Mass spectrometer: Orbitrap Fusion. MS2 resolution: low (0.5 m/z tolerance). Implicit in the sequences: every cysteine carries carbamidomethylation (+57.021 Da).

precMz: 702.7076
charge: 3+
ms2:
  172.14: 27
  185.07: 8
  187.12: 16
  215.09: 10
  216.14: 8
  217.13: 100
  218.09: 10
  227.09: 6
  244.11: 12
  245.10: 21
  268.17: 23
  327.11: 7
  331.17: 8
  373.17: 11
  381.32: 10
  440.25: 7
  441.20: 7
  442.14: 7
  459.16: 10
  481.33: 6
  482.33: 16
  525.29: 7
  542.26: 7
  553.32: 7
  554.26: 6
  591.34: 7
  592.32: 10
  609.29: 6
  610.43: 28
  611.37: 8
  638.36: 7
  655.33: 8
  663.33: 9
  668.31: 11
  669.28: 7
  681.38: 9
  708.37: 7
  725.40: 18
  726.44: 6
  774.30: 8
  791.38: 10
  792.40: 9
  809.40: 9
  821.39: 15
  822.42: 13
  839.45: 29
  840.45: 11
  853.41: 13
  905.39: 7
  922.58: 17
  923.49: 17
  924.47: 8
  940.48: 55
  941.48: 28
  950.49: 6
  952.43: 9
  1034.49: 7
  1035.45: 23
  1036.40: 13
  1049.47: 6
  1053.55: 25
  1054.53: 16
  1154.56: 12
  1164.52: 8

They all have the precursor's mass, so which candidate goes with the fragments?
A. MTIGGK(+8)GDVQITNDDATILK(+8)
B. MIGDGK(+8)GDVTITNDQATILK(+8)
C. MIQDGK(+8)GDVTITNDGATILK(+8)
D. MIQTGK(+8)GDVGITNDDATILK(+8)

Chosen: C (MIQDGK(+8)GDVTITNDGATILK(+8)).

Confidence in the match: confident, 99%
Marked peaks: y2 at 268.17 | y3 at 381.32 | y4 at 482.33 | y5 at 553.32 | y6 at 610.43 | y7 at 725.40 | y8 at 839.45 | y9 at 940.48 | y11 at 1154.56 | b2 at 245.10 | b3 at 373.17 | b6 at 681.38 | b8 at 853.41 | b9 at 952.43 | y6-18 at 592.32 | y7-17 at 708.37 | y8-18 at 821.39 | y9-17 at 923.49 | b2-18 at 227.09 | b6-18 at 663.33 | b10-18 at 1035.45 | a2 at 217.13 | y18-18(2+) or y9-18 at 922.58 | y10 or b10 at 1053.55 | y6+i at 611.37 | y7+i at 726.44 | y8+i at 840.45 | y9+i at 941.48 | b10-18+i at 1036.40